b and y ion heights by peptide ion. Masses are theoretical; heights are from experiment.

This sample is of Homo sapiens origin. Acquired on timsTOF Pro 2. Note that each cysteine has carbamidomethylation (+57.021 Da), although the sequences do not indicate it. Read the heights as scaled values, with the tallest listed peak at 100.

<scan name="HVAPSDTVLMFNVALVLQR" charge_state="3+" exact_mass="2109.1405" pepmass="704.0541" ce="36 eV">
<mz>303.18 308.17 404.20 460.75 515.33 526.27 628.41 699.45 708.33 798.52 807.40 912.56 920.48 1051.52 1059.63 1190.67 1402.82</mz>
<intensity>26 100 30 94 24 41 66 24 25 23 30 51 25 31 70 56 12</intensity>
<ion>"y2+" "b3+" "b8++" "b9++" "y4+" "b10++" "y5+" "y6+" "b7+" "y7+" "b8+" "y8+" "b9+" "b10+" "y9+" "y10+" "y12+"</ion>
</scan>

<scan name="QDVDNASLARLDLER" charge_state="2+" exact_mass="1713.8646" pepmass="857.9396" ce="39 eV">
<mz>304.16 343.16 417.25 532.27 643.27 645.36 1183.61 1298.63 1540.76</mz>
<intensity>20 58 94 44 100 40 58 44 48</intensity>
<ion>"y2+" "b3+" "y3+" "y4+" "b6+" "y5+" "b11+" "b12+" "b14+"</ion>
</scan>

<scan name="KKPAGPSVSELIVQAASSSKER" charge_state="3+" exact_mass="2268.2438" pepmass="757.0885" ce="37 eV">
<mz>425.29 482.25 491.27 519.29 547.81 604.36 606.32 653.89 693.35 764.39 788.96 802.44 835.43 894.48 958.51 963.49 981.54 1007.03 1062.55 1094.62 1175.64 1288.72 1306.77 1504.80</mz>
<intensity>77 58 46 22 71 100 54 14 40 23 67 27 47 24 49 31 49 52 24 49 22 51 12 11</intensity>
<ion>"b4+" "y9++" "b10++" "y4+" "b11++" "b12++" "y5+" "b13++" "y6+" "y7+" "b16++" "y15++" "y8+" "y17++" "y19++" "y9+" "b10+" "y20++" "y10+" "b11+" "y11+" "y12+" "b13+" "y14+"</ion>
</scan>

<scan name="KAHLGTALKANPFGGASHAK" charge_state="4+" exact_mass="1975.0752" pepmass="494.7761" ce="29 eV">
<mz>337.20 355.21 396.74 436.22 442.24 450.28 460.79 496.31 507.30 513.28 553.33 570.30 592.81 601.85 627.32 649.35 675.39 679.39 735.40 774.39 792.47 820.45 871.44 920.57 991.60</mz>
<intensity>65 74 58 53 85 41 32 8 20 21 72 19 34 51 100 21 34 43 41 9 18 8 8 18 8</intensity>
<ion>"b3+" "y3+" "b8++" "y9++" "y4+" "b4+" "b9++" "b10++" "b5+" "y5+" "b11++" "y6+" "y12++" "b12++" "y7+" "y13++" "b13++" "b7+" "y15++" "y8+" "b8+" "y17++" "y9+" "b9+" "b10+"</ion>
</scan>

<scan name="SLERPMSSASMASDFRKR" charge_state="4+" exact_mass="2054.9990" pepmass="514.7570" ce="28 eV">
<mz>303.21 440.24 486.27 505.76 549.28 584.80 671.83 714.36 879.48</mz>
<intensity>60 88 83 100 69 77 73 21 46</intensity>
<ion>"y2+" "y7++" "b4+" "y8++" "y9++" "y10++" "y12++" "b6+" "y7+"</ion>
</scan>

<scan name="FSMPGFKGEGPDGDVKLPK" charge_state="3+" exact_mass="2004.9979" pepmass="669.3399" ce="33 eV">
<mz>235.11 357.25 484.77 485.34 584.41 756.46 772.41 820.94 871.49 886.46 929.97 1211.63</mz>
<intensity>24 26 23 26 100 13 49 51 39 57 24 25</intensity>
<ion>"b2+" "y3+" "y9++" "y4+" "y5+" "y7+" "y15++" "y16++" "y8+" "y17++" "y18++" "y12+"</ion>
</scan>

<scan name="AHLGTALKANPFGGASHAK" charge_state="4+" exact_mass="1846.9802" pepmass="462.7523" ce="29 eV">
<mz>209.10 276.15 285.65 322.19 355.21 379.21 396.74 442.24 480.26 489.28 513.28 537.81 551.29 570.30 627.32 664.38 871.44</mz>
<intensity>12 42 42 23 23 17 17 5 24 18 10 10 19 24 100 15 5</intensity>
<ion>"b2+" "b6++" "y6++" "b3+" "y3+" "b4+" "b8++" "y4+" "b5+" "b10++" "y5+" "b11++" "b6+" "y6+" "y7+" "b7+" "y9+"</ion>
</scan>

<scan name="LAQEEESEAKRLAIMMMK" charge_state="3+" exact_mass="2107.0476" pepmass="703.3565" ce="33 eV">
<mz>278.15 313.19 409.19 540.23 596.84 636.31 692.86 704.88 724.36 728.38 769.40 833.92 898.44 962.47 981.48 993.54 997.99</mz>
<intensity>76 59 100 26 58 79 58 63 59 66 71 26 39 73 62 16 90</intensity>
<ion>"y2+" "b3+" "y3+" "y4+" "y10++" "b11++" "b12++" "y12++" "y6+" "b13++" "y13++" "y14++" "y15++" "y16++" "b17++" "y8+" "y17++"</ion>
</scan>

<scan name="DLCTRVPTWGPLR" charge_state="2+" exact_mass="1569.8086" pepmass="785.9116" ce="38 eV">
<mz>385.26 389.15 729.40 826.46 925.53</mz>
<intensity>16 33 100 66 67</intensity>
<ion>"y3+" "b3+" "y6+" "y7+" "y8+"</ion>
</scan>

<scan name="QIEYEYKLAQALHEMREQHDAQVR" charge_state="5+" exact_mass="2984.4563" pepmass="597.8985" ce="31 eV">
<mz>371.19 473.28 534.26 534.27 569.79 588.31 635.31 768.36 860.42 924.45 924.45 959.97 1016.51</mz>
<intensity>13 63 65 60 47 50 72 64 36 100 76 36 81</intensity>
<ion>"b3+" "y4+" "b4+" "b8++" "y9++" "y5+" "y10++" "y12++" "y14++" "y15++" "b15++" "y16++" "y17++"</ion>
</scan>